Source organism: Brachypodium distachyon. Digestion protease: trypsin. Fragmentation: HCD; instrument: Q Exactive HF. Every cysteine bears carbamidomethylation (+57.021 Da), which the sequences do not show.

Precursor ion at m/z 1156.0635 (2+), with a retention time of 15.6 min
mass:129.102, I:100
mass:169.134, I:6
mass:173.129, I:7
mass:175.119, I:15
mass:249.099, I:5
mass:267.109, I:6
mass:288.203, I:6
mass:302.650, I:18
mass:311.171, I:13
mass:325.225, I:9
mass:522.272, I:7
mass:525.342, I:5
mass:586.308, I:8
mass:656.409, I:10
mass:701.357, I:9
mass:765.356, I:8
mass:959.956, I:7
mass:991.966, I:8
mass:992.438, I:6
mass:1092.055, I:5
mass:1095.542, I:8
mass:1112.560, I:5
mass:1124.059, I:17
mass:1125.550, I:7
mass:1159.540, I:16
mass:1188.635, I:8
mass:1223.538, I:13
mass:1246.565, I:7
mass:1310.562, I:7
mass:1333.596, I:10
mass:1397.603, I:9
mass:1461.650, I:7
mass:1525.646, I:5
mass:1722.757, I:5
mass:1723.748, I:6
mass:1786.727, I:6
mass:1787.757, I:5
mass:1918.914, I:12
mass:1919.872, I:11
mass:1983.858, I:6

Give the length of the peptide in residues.
Its length is 20 residues.

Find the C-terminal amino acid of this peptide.
The residue is arginine (R).

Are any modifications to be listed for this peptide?
Yes. To report: oxidation on M13 and oxidation on M19.

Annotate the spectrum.
175.119 y1 +R
522.272 y4 +TVM(+15.99)
765.356 y6 +NE
1223.538 y10
1310.562 y11 +S
1397.603 y12 +S
1525.646 y13 +Q
991.966 y17++
1112.560 y19++ +IK
525.342 b5
701.357 y6-CH4SO
1159.540 y10-CH4SO
959.956 y17-CH4SO++
173.129 a2
1124.059 parent-CH4SO++
311.171 int. PVN
325.225 int. KPV

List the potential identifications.
SIKPVNFQSSPVM(+15.99)DNETVM(+15.99)R
Conf.: 0.99
Runners-up: none found

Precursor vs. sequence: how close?
The error is +6.1 ppm, given a calculated m/z of 1156.0565.

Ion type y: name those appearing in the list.
y1, y4, y6, y10, y11, y12, y13, y17 and y19.

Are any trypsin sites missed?
No, none.

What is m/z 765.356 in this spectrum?
Identity of m/z 765.356: y6 - the last 6 residues (NETVMR), charge 1+.